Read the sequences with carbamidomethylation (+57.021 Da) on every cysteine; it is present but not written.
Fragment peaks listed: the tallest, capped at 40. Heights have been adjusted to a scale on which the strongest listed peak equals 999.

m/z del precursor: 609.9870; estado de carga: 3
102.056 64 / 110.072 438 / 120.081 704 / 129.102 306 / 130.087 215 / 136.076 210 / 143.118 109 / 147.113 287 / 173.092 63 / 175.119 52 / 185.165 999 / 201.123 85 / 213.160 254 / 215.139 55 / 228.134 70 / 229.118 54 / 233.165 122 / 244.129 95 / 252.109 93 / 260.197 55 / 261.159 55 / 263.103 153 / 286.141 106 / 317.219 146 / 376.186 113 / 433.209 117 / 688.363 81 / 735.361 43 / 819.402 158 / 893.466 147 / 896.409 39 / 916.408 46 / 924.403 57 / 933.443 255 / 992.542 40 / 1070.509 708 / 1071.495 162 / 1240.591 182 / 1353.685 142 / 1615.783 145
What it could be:
#1 VLFDLGIHNMNQEGIK, 99%
Calculated mass: 1826.9349 Da
Share of listed intensity explained: 84%
Backbone bonds with an ion: 10 of 15
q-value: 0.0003
Measured neutral mass: 1826.939 Da
Fragment matches: 185.165: a(2)+, 1070.509: y(9)+, 120.081: imm. F, 110.072: imm. H, 129.102: y(1)-H2O+, 147.113: y(1)+, 933.443: y(8)+, 213.160: b(2)+, 130.087: y(1)-NH3+, 1240.591: y(11)+, 819.402: y(7)+, 263.103: internal FD, 317.219: y(3)+, 1615.783: y(14)+, 1353.685: y(12)+, 233.165: internal LF-CO, 433.209: internal FDLG, 376.186: internal LFD, 286.141: internal DLG, 252.109: internal HN, 201.123: internal DL-CO, 688.363: y(6)+, 102.056: imm. E, 260.197: y(2)+, 261.159: internal LF, 229.118: internal DL, 916.408: y(8)-NH3+

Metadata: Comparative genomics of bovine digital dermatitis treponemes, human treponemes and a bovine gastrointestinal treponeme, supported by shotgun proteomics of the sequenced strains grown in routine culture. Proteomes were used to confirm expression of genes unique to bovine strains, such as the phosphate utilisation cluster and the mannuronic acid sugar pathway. Protease for the digest: trypsin. The peptides were measured on Q Exactive.